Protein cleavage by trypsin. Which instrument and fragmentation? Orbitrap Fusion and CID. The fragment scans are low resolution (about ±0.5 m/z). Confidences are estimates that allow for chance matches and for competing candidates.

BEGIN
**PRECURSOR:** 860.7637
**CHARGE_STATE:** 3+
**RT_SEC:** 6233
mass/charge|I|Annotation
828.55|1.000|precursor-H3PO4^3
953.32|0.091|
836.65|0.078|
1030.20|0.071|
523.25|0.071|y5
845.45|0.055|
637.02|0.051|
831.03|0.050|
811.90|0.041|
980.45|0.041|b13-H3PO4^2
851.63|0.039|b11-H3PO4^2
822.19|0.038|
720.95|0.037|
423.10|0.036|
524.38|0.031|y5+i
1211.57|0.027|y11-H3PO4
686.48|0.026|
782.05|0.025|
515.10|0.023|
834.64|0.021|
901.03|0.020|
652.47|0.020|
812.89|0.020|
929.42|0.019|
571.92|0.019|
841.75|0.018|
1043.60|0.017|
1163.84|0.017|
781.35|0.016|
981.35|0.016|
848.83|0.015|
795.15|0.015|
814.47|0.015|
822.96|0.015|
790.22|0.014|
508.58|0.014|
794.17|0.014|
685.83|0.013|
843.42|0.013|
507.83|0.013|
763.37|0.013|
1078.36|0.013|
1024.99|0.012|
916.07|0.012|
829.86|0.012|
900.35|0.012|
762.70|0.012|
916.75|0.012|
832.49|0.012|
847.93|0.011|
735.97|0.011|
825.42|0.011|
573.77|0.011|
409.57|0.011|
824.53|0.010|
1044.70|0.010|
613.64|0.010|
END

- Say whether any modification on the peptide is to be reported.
  Yes, specifically a TMT 6/10/11-plex tag on the N-terminus, a TMT 6/10/11-plex tag on K1 and phosphorylation on S9.

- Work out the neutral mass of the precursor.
  Neutral mass = 3 × (m/z − 1.00728) = 2579.269 Da.

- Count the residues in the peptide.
  Number of residues: 18.

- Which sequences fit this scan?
  1. [TMT6plex]-K[TMT6plex]QEAVQEVS[Phospho]FDEEPGPPR (almost certain, 99%)

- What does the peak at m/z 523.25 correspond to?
  What appears at m/z 523.25 is y5, namely the last 5 residues (PGPPR), charge 1+.